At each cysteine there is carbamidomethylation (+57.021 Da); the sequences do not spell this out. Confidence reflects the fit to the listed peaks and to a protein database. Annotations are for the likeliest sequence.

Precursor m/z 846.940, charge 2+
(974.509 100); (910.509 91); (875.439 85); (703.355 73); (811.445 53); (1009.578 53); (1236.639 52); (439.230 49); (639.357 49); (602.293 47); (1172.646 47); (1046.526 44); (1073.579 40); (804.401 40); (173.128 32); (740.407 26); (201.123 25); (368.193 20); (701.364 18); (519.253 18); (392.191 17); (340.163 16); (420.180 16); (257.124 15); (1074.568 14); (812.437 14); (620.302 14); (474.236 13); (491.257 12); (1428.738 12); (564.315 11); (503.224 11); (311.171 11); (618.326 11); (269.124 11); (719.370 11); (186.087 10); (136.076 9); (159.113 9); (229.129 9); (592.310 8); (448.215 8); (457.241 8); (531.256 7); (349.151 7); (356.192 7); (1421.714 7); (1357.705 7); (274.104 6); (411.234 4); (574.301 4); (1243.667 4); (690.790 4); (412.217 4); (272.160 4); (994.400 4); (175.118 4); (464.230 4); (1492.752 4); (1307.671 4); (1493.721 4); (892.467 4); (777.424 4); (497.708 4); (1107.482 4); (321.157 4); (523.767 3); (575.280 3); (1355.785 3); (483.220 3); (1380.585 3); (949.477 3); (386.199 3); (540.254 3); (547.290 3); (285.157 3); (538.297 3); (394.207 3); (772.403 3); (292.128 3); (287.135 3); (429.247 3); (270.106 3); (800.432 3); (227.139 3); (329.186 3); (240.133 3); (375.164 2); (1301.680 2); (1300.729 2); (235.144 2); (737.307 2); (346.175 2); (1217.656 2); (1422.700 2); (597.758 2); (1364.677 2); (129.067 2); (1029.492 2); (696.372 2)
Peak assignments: 175.118 (y1 +R), 464.230 (y4 +AAM(ox)), 703.355 (y7 +PAA), 804.401 (y8 +T), 875.439 (y9 +A), 974.509 (y10 +V), 1073.579 (y11 +V), 1236.639 (y12 +Y), 1307.671 (y13 +A), 1364.677 (y14 +G), 1421.714 (y15 +G), 1492.752 (y16 +A), 201.123 (b2 +TV), 272.160 (b3 +A), 329.186 (b4 +G), 386.199 (b5 +G), 457.241 (b6 +A), 620.302 (b7 +Y), 719.370 (b8 +V), 639.357 (y7-CH4SO), 740.407 (y8-CH4SO), 811.445 (y9-CH4SO), 910.509 (y10-CH4SO), 1009.578 (y11-CH4SO), 1172.646 (y12-CH4SO), 311.171 (b4-H2O), 368.193 (b5-H2O), 439.230 (b6-H2O), 602.293 (b7-H2O), 701.364 (b8-H2O), 800.432 (b9-H2O), 173.128 (a2), 429.247 (a6), 592.310 (a7), 129.067 (internal-AG), 186.087 (internal-AGG), 240.133 (internal-PAA), 257.124 (internal-AGGA), 285.157 (internal-VAGG), 292.128 (internal-GAY), 349.151 (internal-GGAY), 136.076 (immonium Y)
Candidates: {"TVAGGAYVVATPAAAAM(ox)R": "99%"}
Modified residues: oxidation on M17; Molecular formula: C73H121N21O23S; Bond coverage: 12 of 17; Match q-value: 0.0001; Organism: Verticillium dahliae; Observed mass: 1691.865 Da

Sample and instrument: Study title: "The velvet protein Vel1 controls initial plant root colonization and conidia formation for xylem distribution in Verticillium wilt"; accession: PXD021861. Taxonomy: Verticillium dahliae JR2. Recorded for this sample: strain: JR2; material: mycelium; medium: potato dextrose medium; time: 72 h growth; extract: GFP-Trap affinity pull-down. Proteolysis: trypsin. Note that the instrument was Q Exactive HF. Processing: isotope clusters collapsed and converted to charge 1; other peaks left as measured.